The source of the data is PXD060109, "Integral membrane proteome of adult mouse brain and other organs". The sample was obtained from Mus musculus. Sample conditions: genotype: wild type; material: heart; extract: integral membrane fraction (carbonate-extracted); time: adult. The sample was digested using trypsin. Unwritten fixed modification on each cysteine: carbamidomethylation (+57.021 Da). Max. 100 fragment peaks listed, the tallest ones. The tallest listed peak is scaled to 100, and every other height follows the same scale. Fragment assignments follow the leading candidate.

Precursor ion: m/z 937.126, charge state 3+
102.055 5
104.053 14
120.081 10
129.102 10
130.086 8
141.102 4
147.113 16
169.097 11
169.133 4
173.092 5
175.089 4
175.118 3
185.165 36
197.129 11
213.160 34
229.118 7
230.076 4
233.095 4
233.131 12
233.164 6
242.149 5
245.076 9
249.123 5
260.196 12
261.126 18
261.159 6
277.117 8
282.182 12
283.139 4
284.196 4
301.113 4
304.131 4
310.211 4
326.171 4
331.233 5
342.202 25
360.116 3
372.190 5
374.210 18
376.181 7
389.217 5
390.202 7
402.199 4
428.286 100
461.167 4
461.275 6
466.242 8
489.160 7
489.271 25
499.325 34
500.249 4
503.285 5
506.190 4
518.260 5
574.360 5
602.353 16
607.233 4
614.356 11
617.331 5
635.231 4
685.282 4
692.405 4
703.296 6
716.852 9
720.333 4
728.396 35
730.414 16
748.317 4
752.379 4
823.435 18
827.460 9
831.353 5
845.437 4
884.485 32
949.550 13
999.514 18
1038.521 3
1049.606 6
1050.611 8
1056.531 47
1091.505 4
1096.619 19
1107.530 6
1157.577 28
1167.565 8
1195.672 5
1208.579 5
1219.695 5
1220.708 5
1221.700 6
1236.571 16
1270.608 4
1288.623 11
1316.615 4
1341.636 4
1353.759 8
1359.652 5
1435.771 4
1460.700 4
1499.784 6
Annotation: -
Matches: none found